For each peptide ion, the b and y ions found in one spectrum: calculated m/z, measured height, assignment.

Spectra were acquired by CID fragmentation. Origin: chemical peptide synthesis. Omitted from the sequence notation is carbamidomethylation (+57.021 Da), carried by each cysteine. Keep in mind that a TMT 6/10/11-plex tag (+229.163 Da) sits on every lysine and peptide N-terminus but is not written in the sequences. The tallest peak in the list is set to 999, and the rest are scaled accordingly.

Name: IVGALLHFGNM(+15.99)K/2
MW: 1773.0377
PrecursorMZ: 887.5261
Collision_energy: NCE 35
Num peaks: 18
343.254 250 b(1)
376.276 250 y(1)
442.323 250 b(2)
499.344 125 b(3)
570.381 375 b(4)
683.465 624 b(5)
694.376 250 y(4)
699.892 125 b(11)++
716.403 125 y(11)++
796.549 999 b(6)
841.444 375 y(5)
933.608 500 b(7)
978.503 500 y(6)
1080.677 250 b(8)
1091.587 250 y(7)
1204.671 125 y(8)
1332.730 125 y(10)
1431.798 250 y(11)

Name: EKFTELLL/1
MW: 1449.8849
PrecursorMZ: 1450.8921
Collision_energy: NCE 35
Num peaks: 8
716.471 110 b(2)
735.429 20 y(6)
863.539 130 b(3)
964.587 90 b(4)
1092.687 160 y(7)
1093.629 649 b(5)
1206.714 849 b(6)
1319.797 999 b(7)

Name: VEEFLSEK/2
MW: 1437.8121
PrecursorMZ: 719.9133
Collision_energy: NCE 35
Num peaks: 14
329.239 348 b(1)
376.276 695 y(1)
458.281 782 b(2)
505.318 304 y(2)
587.324 999 b(3)
592.350 999 y(3)
705.434 869 y(4)
734.392 695 b(4)
847.476 695 b(5)
852.503 869 y(5)
934.508 304 b(6)
981.545 695 y(6)
1063.551 391 b(7)
1110.588 912 y(7)

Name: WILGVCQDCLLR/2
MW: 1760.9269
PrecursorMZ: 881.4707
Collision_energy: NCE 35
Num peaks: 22
401.287 20 y(3)
416.250 559 b(1)
529.334 599 b(2)
560.766 10 y(9)++
561.318 829 y(4)
642.418 500 b(3)
673.850 20 y(11)++
676.345 70 y(5)
699.439 300 b(4)
798.508 460 b(5)
804.403 80 y(6)
958.538 120 b(6)
964.434 400 y(7)
1063.502 150 y(8)
1086.597 70 b(7)
1120.524 999 y(9)
1201.624 719 b(8)
1233.608 809 y(10)
1346.692 569 y(11)
1361.654 60 b(9)
1474.738 80 b(10)
1587.823 120 b(11)

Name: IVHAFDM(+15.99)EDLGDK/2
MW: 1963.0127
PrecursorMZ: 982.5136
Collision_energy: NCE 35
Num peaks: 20
343.254 182 b(1)
376.276 726 y(1)
442.323 363 b(2)
548.324 91 y(3)
579.382 363 b(3)
650.419 272 b(4)
661.408 908 y(4)
776.435 182 y(5)
797.487 182 b(5)
811.390 182 y(12)++
905.478 182 y(6)
912.514 999 b(6)
1052.513 454 y(7)
1167.540 91 y(8)
1188.592 91 b(8)
1303.619 454 b(9)
1314.609 182 y(9)
1385.646 272 y(10)
1522.704 182 y(11)
1588.751 363 b(12)